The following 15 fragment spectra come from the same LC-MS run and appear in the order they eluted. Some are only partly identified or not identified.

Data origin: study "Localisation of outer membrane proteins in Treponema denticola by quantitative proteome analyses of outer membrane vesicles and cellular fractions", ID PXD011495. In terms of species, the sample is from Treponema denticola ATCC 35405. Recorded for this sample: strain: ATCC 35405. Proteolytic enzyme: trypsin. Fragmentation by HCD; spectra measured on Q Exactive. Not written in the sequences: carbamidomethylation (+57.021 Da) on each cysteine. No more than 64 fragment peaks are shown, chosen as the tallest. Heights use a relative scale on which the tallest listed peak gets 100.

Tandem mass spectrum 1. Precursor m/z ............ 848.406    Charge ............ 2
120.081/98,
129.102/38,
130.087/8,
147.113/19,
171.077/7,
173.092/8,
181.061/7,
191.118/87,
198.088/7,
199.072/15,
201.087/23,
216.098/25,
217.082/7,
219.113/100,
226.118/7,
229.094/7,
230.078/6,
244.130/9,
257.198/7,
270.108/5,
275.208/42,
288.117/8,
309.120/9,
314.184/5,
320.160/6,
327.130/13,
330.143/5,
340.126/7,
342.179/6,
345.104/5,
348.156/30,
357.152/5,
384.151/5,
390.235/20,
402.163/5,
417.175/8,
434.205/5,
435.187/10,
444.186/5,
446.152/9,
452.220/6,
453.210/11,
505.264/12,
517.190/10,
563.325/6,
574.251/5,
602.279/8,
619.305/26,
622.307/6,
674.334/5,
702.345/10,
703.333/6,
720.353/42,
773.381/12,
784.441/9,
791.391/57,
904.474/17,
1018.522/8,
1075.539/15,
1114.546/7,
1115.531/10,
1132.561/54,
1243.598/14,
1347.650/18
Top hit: FAESQGGNIATNDDKK at M+1 - 99%
Annotated peaks:
120.08 imm F
129.10 y1-H2O
130.09 y1-NH3
147.11 y1
173.09 internal AT
191.12 a2
198.09 internal SQ-H2O
199.07 internal ES-H2O
201.09 internal AE
216.10 internal SQ
217.08 internal ES
219.11 b2
229.09 internal GGN
230.08 internal ND
244.13 internal DK
257.20 y2-H2O
270.11 internal AES-H2O
275.21 y2
288.12 internal AES
320.16 a3
330.14 b3-H2O
342.18 internal GGNI
345.10 internal NDD
348.16 b3
357.15 internal QGGN
390.24 y3
402.16 internal ESQG
417.18 b4-H2O
435.19 b4
446.15 internal TNDD
505.26 y4
602.28 y5-NH3
619.31 y5
674.33 y13 2+
702.35 y6-H2O
703.33 y6-NH3
720.35 y6
773.38 y7-H2O
791.39 y7
904.47 y8
1018.52 y9
1075.54 y10
1114.55 y11-H2O
1115.53 y11-NH3
1132.56 y11
1243.60 y12-NH3
1347.65 y13

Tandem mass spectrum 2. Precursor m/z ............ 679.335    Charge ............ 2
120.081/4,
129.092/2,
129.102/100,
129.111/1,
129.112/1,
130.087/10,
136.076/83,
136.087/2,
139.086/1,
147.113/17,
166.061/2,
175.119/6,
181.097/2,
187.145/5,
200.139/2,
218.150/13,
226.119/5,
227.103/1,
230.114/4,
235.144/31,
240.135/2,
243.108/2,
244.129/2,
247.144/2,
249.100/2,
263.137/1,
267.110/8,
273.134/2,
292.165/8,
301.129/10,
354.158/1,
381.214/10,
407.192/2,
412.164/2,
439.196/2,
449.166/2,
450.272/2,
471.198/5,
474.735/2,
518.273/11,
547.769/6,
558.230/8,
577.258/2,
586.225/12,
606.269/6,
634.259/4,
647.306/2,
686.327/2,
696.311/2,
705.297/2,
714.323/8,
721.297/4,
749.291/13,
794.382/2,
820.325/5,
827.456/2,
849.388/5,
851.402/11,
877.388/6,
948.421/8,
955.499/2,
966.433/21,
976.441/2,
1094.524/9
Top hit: VYKDGFEHYAK at M+1 - 99%
Annotated peaks:
120.08 imm F
129.10 y1-H2O
130.09 y1-NH3
136.08 imm Y
147.11 y1
200.14 y2-H2O
218.15 y2
235.14 a2
244.13 internal KD
249.10 internal EH-H2O
263.14 b2
267.11 internal EH
273.13 internal HY-CO
292.17 internal YK
301.13 internal HY
381.21 y3
407.19 internal YKD
449.17 internal DGFE
471.20 internal GFEH
518.27 y4
547.77 y9 2+
647.31 y5
794.38 y6
851.40 y7
948.42 y8-H2O
966.43 y8
976.44 b8
1094.52 y9

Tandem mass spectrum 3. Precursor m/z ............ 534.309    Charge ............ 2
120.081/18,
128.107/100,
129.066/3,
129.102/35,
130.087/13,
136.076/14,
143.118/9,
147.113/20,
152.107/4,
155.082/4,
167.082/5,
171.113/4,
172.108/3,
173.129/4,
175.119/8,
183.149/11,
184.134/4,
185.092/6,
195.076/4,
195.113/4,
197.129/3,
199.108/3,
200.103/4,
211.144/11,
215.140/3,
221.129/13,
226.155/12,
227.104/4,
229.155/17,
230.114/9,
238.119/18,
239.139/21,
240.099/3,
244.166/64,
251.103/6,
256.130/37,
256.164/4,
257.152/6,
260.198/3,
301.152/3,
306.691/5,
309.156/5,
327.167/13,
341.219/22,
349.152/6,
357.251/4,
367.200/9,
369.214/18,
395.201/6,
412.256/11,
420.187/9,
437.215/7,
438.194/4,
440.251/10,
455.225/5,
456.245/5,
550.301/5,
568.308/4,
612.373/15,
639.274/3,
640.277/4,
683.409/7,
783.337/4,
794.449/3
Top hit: (ac)-LTQAPSAIPK - 90%
Annotated peaks:
128.11 a1
129.10 y1-H2O
130.09 y1-NH3
147.11 y1
167.08 internal PS-H2O
172.11 internal QA-CO
183.15 internal IP-CO
185.09 internal PS
200.10 internal QA
211.14 internal IP
226.16 y2-H2O
229.16 a2
230.11 internal TQ
238.12 internal APS-H2O
239.14 b2-H2O
244.17 y2
256.13 internal APS
257.15 b2
301.15 internal TQA
306.69 y6 2+
327.17 internal APSA
357.25 y3
367.20 b3-H2O
369.21 internal PSAI
456.25 b4
612.37 y6
683.41 y7
794.45 y8-NH3

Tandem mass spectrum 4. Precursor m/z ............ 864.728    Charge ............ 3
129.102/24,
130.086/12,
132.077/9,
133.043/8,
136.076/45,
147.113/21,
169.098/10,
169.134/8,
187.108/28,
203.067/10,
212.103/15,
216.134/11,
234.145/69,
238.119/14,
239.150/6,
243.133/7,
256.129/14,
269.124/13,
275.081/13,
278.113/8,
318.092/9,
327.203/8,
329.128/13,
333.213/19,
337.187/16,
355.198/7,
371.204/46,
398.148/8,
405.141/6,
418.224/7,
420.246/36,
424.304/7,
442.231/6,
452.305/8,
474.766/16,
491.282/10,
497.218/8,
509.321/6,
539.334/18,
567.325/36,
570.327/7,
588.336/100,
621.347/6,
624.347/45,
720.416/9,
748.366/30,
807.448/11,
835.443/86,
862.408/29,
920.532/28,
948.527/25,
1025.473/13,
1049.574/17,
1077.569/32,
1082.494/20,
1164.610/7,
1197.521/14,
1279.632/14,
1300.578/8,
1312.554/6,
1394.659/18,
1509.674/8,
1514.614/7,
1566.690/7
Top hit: DVRPVGPNLESDDN(deam)GYNCPASVSK at M+1 - 90%
Annotated peaks:
129.10 y1-H2O
130.09 y1-NH3
133.04 imm C(cam)
136.08 imm Y
147.11 y1
169.10 internal PA
187.11 a2
203.07 internal SD
212.10 internal PN
216.13 y2-H2O
234.15 y2
238.12 internal PAS-H2O
243.13 internal LE
256.13 internal PAS
269.12 internal GPN
275.08 internal NC
278.11 internal YN
318.09 internal SDD
329.13 internal CPA
333.21 y3
355.20 internal PASV
371.20 b3
418.22 b8 2+
420.25 y4
442.23 internal PASVS
474.77 b9 2+
491.28 y5
539.33 a5
567.33 b5
570.33 y6-H2O
588.34 y6
624.35 b6
748.37 y7
807.45 a8
835.44 b8
862.41 y8
920.53 a9
948.53 b9
1025.47 y9
1049.57 a10
1077.57 b10
1082.49 y10
1164.61 b11
1197.52 y11
1279.63 b12
1312.55 y12
1394.66 b13
1509.67 b14
1514.61 y14
1566.69 b15

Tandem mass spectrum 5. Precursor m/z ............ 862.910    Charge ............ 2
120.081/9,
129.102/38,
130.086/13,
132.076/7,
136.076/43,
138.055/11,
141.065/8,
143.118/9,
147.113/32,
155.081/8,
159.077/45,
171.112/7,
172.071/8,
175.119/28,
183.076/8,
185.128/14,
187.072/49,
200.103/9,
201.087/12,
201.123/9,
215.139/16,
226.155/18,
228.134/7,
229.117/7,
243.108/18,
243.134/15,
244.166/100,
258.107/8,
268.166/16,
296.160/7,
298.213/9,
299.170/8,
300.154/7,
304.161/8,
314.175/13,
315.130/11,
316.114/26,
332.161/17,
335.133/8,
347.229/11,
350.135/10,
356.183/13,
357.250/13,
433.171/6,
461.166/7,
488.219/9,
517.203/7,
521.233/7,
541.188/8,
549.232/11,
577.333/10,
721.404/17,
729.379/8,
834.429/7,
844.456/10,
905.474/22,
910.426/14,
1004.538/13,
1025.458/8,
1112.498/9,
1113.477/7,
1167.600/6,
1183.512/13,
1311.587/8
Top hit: N(deam)AEAGNYVAQEGYIPK - 98%
Annotated peaks:
129.10 y1-H2O
130.09 y1-NH3
136.08 imm Y
143.12 internal VA-CO
147.11 y1
159.08 a2
171.11 internal VA
172.07 internal GN
183.08 internal AE-H2O
187.07 b2
200.10 internal AQ
201.09 internal AE
226.16 y2-H2O
243.11 internal AGN
244.17 y2
258.11 internal QE
299.17 internal VAQ
315.13 internal QEG
316.11 b3
335.13 internal GNY
350.14 internal EGY
357.25 y3
541.19 b6-NH3
577.33 y5
834.43 y7
905.47 y8
1004.54 y9
1167.60 y10

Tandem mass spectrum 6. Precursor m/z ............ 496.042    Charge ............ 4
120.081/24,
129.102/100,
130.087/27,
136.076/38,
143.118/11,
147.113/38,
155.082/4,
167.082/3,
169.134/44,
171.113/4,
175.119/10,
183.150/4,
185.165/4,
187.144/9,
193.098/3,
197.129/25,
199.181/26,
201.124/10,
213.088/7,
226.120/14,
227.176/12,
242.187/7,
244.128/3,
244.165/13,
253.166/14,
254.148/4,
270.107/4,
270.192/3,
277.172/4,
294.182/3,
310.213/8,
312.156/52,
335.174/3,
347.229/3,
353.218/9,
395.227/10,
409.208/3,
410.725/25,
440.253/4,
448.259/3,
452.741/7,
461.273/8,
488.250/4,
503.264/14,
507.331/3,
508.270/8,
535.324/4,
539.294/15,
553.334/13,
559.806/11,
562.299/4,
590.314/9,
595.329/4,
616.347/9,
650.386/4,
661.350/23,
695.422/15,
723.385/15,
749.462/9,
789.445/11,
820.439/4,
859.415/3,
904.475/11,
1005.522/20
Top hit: LKPVDPVLLTDKAENSIK at M+1 - 99%
Annotated peaks:
129.10 y1-H2O
130.09 y1-NH3
147.11 y1
242.19 b2
277.17 b5 2+
310.21 internal PVL
312.16 internal PVD
347.23 y3
395.23 y7 2+
409.21 internal PVDP
440.25 internal KPVD
452.74 y8 2+
461.27 y4
503.26 y9 2+
535.32 b5-H2O
553.33 b5
559.81 y10 2+
590.31 y5
616.35 y11 2+
650.39 b6
661.35 y6
749.46 b7
789.45 y7
904.48 y8
1005.52 y9

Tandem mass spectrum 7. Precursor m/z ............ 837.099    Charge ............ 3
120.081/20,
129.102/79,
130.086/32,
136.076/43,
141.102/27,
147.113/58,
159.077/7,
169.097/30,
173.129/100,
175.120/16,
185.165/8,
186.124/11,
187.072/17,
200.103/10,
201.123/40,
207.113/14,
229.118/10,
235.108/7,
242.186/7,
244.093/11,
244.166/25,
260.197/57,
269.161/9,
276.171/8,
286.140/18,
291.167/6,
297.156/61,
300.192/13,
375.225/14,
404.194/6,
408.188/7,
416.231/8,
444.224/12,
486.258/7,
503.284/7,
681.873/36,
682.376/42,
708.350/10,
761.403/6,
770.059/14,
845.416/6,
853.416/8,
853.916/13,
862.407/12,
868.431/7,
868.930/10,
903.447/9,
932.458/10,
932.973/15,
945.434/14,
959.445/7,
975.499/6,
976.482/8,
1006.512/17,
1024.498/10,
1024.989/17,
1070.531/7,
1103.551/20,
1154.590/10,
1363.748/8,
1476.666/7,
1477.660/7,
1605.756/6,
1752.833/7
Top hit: SLPAQFKEEDIRFETN(deam)VQDLK at M+1 - 85%; else anything else - 15%
Annotated peaks:
120.08 imm F
129.10 y1-H2O
130.09 y1-NH3
147.11 y1
173.13 a2
201.12 b2
242.19 y2-H2O
260.20 y2
297.16 internal PAQ
375.23 y3
444.22 internal PAQF
486.26 y4-NH3
503.28 y4
682.38 y11 2+
770.06 y19 3+
868.93 y14 2+
932.97 y15 2+
945.43 b16-NH3 2+
1006.51 y16 2+
1070.53 y17 2+
1154.59 y19 2+
1363.75 y11

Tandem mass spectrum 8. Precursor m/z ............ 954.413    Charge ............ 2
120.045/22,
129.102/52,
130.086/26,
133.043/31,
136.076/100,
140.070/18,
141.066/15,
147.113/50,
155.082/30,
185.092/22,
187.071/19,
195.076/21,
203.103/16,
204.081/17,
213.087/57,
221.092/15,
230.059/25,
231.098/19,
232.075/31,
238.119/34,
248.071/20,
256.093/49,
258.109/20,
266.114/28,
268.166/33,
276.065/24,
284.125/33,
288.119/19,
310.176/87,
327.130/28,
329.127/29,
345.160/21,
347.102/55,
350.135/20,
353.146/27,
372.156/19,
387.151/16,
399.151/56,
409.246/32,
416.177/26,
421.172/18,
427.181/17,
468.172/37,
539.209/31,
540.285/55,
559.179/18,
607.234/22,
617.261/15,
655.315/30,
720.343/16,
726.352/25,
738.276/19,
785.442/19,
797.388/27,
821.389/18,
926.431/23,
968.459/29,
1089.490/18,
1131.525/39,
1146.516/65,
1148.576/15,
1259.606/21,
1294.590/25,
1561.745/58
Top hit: ETADCALGYEAADMVYK at M+1 - 99%
Annotated peaks:
129.10 y1-H2O
130.09 y1-NH3
133.04 imm C(cam)
136.08 imm Y
147.11 y1
203.10 a2
213.09 b2-H2O
231.10 b2
258.11 internal AAD
284.13 b3-H2O
288.12 internal TAD
310.18 y2
345.16 internal CAL
347.10 internal ADC
350.14 internal GYE
387.15 internal EAAD
399.15 b4-H2O
409.25 y3
421.17 internal GYEA
540.29 y4
559.18 b5-H2O
655.32 y5
726.35 y6
797.39 y7
926.43 y8
1089.49 y9
1146.52 y10
1259.61 y11

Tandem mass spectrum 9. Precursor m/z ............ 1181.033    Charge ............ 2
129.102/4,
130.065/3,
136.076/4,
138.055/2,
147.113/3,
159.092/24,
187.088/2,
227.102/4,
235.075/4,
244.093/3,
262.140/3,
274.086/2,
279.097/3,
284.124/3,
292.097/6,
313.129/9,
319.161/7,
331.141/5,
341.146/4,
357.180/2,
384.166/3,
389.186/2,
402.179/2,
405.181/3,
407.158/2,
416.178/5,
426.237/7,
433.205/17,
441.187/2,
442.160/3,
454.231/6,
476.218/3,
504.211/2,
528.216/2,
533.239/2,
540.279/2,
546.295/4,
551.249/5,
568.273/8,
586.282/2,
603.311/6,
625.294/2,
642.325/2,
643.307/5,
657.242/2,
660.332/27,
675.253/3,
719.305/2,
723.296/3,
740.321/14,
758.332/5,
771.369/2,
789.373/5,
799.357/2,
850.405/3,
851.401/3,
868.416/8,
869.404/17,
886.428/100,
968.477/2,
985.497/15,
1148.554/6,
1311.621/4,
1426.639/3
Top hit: GSWAGSM(ox)LQDYYVPEGGLNGDK at M+1 - 99%
Annotated peaks:
129.10 y1-H2O
136.08 imm Y
147.11 y1
159.09 imm W
227.10 internal PE
235.08 internal SM(ox)
244.09 internal QD
262.14 y2
274.09 internal GSM(ox)-H2O
279.10 internal DY
284.12 internal PEG
292.10 internal GSM(ox)
313.13 b3-H2O
319.16 y3
331.14 b3
341.15 internal PEGG
357.18 internal LQD
384.17 b4-H2O
389.19 internal M(ox)LQ
402.18 b4
405.18 internal GSM(ox)L
407.16 internal QDY
416.18 y4-NH3
433.21 y4
441.19 b5-H2O
442.16 internal DYY
454.23 internal PEGGL
476.22 internal SM(ox)LQ
504.21 internal M(ox)LQD
528.22 b6-H2O
546.30 y5
568.27 internal PEGGLN
586.28 y6-NH3
603.31 y6
642.33 y7-H2O
643.31 y7-NH3
660.33 y7
675.25 b7-H2O
771.37 y8-H2O
789.37 y8
868.42 y9-H2O
869.40 y9-NH3
886.43 y9
968.48 y10-NH3
985.50 y10
1148.55 y11
1311.62 y12
1426.64 y13

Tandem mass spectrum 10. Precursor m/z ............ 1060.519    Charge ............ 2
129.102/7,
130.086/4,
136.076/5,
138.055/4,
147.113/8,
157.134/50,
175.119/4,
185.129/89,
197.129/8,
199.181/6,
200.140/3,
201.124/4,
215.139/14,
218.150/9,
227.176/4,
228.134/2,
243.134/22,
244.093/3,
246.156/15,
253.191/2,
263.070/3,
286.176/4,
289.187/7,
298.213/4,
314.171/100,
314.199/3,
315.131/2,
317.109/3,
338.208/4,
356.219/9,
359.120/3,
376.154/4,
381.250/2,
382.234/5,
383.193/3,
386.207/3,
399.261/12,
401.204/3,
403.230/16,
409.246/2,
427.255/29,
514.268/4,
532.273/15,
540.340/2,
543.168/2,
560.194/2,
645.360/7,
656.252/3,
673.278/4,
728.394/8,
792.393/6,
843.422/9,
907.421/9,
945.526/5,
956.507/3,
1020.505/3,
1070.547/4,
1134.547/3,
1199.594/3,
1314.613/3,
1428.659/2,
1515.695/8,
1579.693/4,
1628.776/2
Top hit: ALEIISNDENIDM(ox)IENAAK at M+1 - 99%
Annotated peaks:
129.10 y1-H2O
130.09 y1-NH3
147.11 y1
157.13 a2
185.13 b2
199.18 internal II-CO
200.14 y2-H2O
201.12 y2-NH3
215.14 internal LE-CO
218.15 y2
227.18 internal II
228.13 internal NI
243.13 internal LE
244.09 internal EN
263.07 internal DM(ox)
286.18 a3
289.19 y3
314.17 b3
315.13 internal ENA
317.11 internal SND
338.21 internal LEI-H2O
356.22 internal LEI
359.12 internal NDE
376.15 internal IDM(ox)
386.21 y4-NH3
399.26 a4
403.23 y4
409.25 b4-H2O
427.26 b4
514.27 y5-H2O
532.27 y5
540.34 b5
645.36 y6
728.39 y7-CH4SO
792.39 y7
843.42 y8-CH4SO
907.42 y8
956.51 y9-CH4SO
1020.51 y9
1070.55 y10-CH4SO
1134.55 y10
1199.59 y11-CH4SO
1314.61 y12-CH4SO
1428.66 y13-CH4SO
1515.70 y14-CH4SO
1579.69 y14
1628.78 y15-CH4SO

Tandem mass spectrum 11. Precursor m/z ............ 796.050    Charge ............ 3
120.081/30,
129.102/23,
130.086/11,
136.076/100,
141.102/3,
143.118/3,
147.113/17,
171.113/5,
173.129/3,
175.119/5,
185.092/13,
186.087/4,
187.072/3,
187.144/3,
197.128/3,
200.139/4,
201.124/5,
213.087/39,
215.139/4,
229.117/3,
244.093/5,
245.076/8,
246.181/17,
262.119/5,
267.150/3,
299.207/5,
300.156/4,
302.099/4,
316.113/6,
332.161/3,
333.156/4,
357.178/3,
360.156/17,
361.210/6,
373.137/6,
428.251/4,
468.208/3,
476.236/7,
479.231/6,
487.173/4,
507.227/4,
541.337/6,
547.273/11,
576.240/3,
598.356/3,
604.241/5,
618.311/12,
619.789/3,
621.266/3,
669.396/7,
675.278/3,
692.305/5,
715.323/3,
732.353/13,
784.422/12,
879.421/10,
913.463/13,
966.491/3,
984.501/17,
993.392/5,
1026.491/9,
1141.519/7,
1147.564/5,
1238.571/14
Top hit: KAVELGADEAYPDFFNAADDVK at M+1 - 99%
Annotated peaks:
120.08 imm F
129.10 y1-H2O
130.09 y1-NH3
136.08 imm Y
141.10 b3-H2O 2+
143.12 internal AV-CO
147.11 y1
171.11 internal AV
185.09 internal PD-CO
186.09 internal NA
187.07 internal AD
200.14 b2
201.12 internal VE-CO
213.09 internal PD
229.12 internal VE
244.09 internal GAD
245.08 internal DE
246.18 y2
262.12 internal FN
299.21 b3
300.16 internal AVE
302.10 internal ADD
316.11 internal ADE
332.16 internal AYP
333.16 internal FNA
357.18 internal LGAD
360.16 internal PDF
361.21 y3
373.14 internal GADE
428.25 b4
476.24 y4
507.23 internal PDFF
541.34 b5
547.27 y5
598.36 b6
618.31 y6
619.79 y11 2+
621.27 internal PDFFN
669.40 b7
692.31 internal PDFFNA
715.32 y7-NH3
732.35 y7
784.42 b8
879.42 y8
913.46 b9
966.49 b10-H2O
984.50 b10
1026.49 y9
1141.52 y10
1147.56 b11
1238.57 y11

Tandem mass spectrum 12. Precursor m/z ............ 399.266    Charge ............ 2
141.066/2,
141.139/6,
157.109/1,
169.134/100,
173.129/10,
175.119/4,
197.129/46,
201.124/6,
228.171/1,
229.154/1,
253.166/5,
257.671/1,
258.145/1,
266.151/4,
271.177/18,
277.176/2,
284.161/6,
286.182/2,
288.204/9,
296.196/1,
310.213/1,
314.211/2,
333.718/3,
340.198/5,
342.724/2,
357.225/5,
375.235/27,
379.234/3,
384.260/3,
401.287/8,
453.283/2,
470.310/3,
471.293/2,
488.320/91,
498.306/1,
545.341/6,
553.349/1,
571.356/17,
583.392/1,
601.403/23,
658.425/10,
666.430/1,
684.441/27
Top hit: (+26)-LGLSIRL - 80%; else anything else - 20%
Annotated peaks:
169.13 a2
173.13 internal LS-CO
197.13 b2
201.12 internal LS
258.15 internal GLS
271.18 y2-NH3
288.20 y2
310.21 b3
333.72 b6 2+
357.23 internal SIR
379.23 b4-H2O
384.26 y3-NH3
401.29 y3
470.31 y4-H2O
471.29 y4-NH3
488.32 y4
583.39 y5-H2O
601.40 y5
658.43 y6
666.43 b6

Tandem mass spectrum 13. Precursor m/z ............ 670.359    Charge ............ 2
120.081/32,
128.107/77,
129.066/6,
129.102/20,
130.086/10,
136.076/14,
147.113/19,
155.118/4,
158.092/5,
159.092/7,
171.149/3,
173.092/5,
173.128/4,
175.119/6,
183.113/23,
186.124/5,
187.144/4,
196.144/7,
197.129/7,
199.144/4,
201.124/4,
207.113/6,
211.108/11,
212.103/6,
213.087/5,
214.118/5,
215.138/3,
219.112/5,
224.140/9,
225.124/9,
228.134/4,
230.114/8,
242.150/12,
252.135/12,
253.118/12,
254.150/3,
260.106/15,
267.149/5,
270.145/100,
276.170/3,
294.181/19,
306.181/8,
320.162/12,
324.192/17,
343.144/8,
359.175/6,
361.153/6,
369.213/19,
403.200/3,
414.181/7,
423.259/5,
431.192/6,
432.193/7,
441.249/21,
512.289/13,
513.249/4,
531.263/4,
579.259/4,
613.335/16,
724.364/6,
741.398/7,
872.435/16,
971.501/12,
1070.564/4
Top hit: (ac)-INVVMQTAFFK - 75%; else anything else - 25%
Annotated peaks:
120.08 imm F
128.11 a1
129.10 y1-H2O
130.09 y1-NH3
147.11 y1
171.15 internal VV-CO
173.09 internal TA
186.12 internal NV-CO
199.14 internal VV
212.10 internal QT-H2O
214.12 internal NV
219.11 internal AF
230.11 internal QT
242.15 a2
252.14 b2-H2O
253.12 b2-NH3
260.11 internal MQ
270.15 b2
276.17 y2-H2O
294.18 y2
320.16 internal TAF
343.14 internal MQT-H2O
359.18 internal VMQ
361.15 internal MQT
369.21 b3
432.19 internal MQTA
441.25 y3
512.29 y4
613.34 y5
724.36 y6-NH3
741.40 y6
872.44 y7
971.50 y8
1070.56 y9

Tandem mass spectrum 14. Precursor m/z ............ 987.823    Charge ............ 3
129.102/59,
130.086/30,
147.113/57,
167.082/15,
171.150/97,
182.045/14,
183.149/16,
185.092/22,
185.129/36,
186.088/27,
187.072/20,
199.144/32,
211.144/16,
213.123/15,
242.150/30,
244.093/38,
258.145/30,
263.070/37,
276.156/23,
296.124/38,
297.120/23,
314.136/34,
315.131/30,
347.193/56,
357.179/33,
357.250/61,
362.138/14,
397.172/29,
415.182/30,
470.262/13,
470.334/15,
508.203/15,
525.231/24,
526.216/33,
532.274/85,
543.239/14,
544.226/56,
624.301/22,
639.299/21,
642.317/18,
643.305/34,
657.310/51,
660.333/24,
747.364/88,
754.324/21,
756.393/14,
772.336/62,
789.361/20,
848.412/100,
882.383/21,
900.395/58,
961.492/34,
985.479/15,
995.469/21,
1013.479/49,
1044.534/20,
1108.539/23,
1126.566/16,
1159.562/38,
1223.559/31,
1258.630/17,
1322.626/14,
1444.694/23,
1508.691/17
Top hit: VVPSETELDQLLQGEVDM(ox)LTSQGQAEK at M+1 - 98%
Annotated peaks:
129.10 y1-H2O
130.09 y1-NH3
147.11 y1
171.15 a2
199.14 b2
258.15 y2-H2O
276.16 y2
296.12 internal PSE-H2O
297.12 internal QGE-H2O
314.14 internal PSE
315.13 internal QGE
347.19 y3
357.18 internal LDQ
362.14 internal VDM(ox)
415.18 internal PSET
470.26 internal LDQL
532.27 y5
544.23 internal PSETE
642.32 y6-H2O
643.31 y6-NH3
657.31 internal PSETEL
660.33 y6
747.36 y7
848.41 y8
961.49 y9
1044.53 y10-CH4SO
1108.54 y10
1159.56 y11-CH4SO
1223.56 y11
1258.63 y12-CH4SO
1322.63 y12
1444.69 y14-CH4SO
1508.69 y14

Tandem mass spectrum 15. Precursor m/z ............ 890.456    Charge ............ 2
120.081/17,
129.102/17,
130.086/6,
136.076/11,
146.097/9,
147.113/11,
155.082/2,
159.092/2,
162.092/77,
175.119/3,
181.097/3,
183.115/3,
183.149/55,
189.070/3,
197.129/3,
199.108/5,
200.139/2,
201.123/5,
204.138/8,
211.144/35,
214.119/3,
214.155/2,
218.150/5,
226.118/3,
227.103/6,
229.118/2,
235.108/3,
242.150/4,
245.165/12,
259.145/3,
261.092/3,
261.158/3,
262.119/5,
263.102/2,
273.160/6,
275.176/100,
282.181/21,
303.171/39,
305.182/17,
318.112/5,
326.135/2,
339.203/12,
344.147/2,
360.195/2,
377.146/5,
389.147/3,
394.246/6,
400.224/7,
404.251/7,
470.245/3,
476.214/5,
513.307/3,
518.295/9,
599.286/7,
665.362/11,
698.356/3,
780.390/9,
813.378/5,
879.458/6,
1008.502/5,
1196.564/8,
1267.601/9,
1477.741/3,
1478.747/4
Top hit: (+26)-LYPLAGMEVDFNVSAK - 90%
Annotated peaks:
120.08 imm F
129.10 y1-H2O
130.09 y1-NH3
136.08 imm Y
147.11 y1
183.15 internal PL-CO
189.07 internal GM
200.14 y2-H2O
201.12 y2-NH3
211.14 internal PL
214.12 internal NV
218.15 y2
229.12 internal EV
235.11 internal DF-CO
242.15 internal LAG
261.09 internal ME
262.12 internal FN
263.10 internal DF
275.18 a2
282.18 internal PLA
303.17 b2
305.18 y3
318.11 internal GME
326.14 internal EVD-H2O
339.20 internal PLAG
344.15 internal EVD
377.15 internal DFN
389.15 internal AGME
400.22 b3
404.25 y4
470.25 internal PLAGM
476.21 internal VDFN
513.31 b4
518.30 y5
599.29 internal PLAGME
665.36 y6
780.39 y7
879.46 y8
1008.50 y9
1196.56 y11
1267.60 y12
1477.74 y14
1478.75 y14 isotope